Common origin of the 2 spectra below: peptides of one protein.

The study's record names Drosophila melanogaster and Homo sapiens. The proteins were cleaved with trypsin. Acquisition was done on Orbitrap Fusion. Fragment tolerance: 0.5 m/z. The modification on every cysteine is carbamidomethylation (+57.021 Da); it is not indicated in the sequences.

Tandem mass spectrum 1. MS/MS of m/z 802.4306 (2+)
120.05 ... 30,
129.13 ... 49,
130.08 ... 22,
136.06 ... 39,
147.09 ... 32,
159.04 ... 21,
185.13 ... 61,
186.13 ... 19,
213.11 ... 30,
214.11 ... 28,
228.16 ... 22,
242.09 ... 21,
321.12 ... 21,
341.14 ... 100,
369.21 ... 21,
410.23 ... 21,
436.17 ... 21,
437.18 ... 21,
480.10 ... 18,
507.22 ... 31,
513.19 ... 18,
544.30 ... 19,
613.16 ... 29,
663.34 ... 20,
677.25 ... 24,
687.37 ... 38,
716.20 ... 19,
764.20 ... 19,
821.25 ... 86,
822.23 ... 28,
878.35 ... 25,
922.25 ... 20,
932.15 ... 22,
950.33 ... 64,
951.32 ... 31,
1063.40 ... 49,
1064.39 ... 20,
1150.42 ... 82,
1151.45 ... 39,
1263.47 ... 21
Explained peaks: y(1) +K = 147.09 | y(3) +SS = 321.12 | y(5) +AD = 507.22 | y(7) +GL = 677.25 | y(8) +S = 764.20 | y(9) +G = 821.25 | y(10) +E = 950.33 | y(11) +L = 1063.40 | y(12) +S = 1150.42 | y(13) +L = 1263.47 | b(2) +LV = 213.11 | b(3) +Q = 341.14 | y(14)-H2O²⁺ = 687.37 | b(4)-NH3 = 437.18 | a(2) = 185.13 | a(5) = 513.19 | b(4)-H2O or y(4) = 436.17 | y(9) M+1 = 822.23 | y(10) M+1 = 951.32 | y(11) M+1 = 1064.39 | y(12) M+1 = 1151.45
Candidate: LVQLSLEGSGLADSSK
Confidence in the match: 99%

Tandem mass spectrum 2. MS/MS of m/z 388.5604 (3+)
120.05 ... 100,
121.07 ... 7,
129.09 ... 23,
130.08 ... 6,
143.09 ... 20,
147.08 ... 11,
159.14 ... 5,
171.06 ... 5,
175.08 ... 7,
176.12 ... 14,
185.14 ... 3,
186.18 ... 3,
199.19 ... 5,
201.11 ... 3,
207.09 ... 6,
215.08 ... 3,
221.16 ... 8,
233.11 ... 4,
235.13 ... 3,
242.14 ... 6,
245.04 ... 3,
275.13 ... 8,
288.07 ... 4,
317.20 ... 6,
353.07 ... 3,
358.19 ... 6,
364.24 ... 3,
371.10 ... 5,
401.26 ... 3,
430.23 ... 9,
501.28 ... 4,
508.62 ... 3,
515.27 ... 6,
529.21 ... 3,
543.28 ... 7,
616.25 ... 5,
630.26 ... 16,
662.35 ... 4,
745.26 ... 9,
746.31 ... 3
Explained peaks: y(1) +K = 147.08 | y(2) +K = 275.13 | y(4) +LL = 501.28 | y(5) +D = 616.25 | y(6) +E = 745.26 | y(7)²⁺ +L = 430.23 | y(1)-H2O = 129.09 | b(3)-H2O = 288.07 | immonium F = 120.05 | y(6) M+1 = 746.31
Candidate: FTGLEDLLKK
Confidence in the match: 99%

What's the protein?
E3 SUMO-protein ligase RanBP2 (Nup358, A0A0B4K7J2, Drosophila melanogaster).